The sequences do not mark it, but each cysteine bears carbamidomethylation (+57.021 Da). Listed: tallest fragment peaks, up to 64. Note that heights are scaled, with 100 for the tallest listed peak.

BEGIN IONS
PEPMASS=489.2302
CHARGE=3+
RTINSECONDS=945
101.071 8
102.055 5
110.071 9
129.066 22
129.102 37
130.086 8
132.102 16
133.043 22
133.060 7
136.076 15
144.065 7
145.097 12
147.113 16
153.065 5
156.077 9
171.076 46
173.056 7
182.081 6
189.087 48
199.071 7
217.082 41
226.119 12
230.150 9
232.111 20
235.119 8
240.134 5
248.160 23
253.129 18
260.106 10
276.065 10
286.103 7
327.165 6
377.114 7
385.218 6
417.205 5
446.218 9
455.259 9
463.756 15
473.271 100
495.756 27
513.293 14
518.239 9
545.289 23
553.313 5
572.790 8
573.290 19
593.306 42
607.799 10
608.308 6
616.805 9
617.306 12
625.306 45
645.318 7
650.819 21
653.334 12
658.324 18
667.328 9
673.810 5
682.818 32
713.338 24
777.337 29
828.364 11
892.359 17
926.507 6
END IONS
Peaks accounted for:
| m/z | ion |
|---|---|
| 473.271 | y4 |
| 189.087 | a2 |
| 625.306 | y10^2 |
| 593.306 | y10-CH4SO^2 |
| 217.082 | b2 |
| 129.102 | y1-H2O |
| 682.818 | y11^2 |
| 495.756 | y8^2 |
| 248.160 | y2 |
| 545.289 | y9^2 |
| 133.043 | imm C(cam) |
| 650.819 | y11-CH4SO^2 |
| 147.113 | y1 |
| 463.756 | y8-CH4SO^2 |
| 513.293 | y9-CH4SO^2 |
| 518.239 | internal-VM(ox)RD |
| 446.218 | y7^2 |
| 455.259 | y4-H2O |
| 230.150 | y2-H2O |
| 101.071 | imm Q |
| 130.086 | y1-NH3 |
| 199.071 | b2-H2O |
| 377.114 | b3 |
| 327.165 | internal-PQT |
| 926.507 | y8-CH4SO |
| 673.810 | y11-H2O^2 |
| 417.205 | y10^3 |
Sequence: TDCVVM(ox)RDPQTK - confident, 99%
Mods: oxidation on M6
Theoretical neutral mass: 1464.6701 Da
Error: -0.9 ppm
Bond coverage: 8 of 11
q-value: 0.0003
Protein: Heterogeneous nuclear ribonucleoprotein A3 (HNRNPA3, P51991)
Measured neutral mass: 1464.669 Da
Cleavage: one end was not made by the enzyme
Stretches of unproven order: M6-D8, P9-Q10

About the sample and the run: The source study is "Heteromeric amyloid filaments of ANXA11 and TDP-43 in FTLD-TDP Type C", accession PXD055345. The sample was taken from Homo sapiens. Recorded for this sample: material: prefrontal cortex, sarkosyl-insoluble filament extract; clinical group: FTLD-TDP type C; extract: sarkosyl-insoluble, chymotrypsin digest; fraction: 1. Proteolytic enzyme: chymotrypsin. Instrument and fragmentation method: Q Exactive Plus, HCD.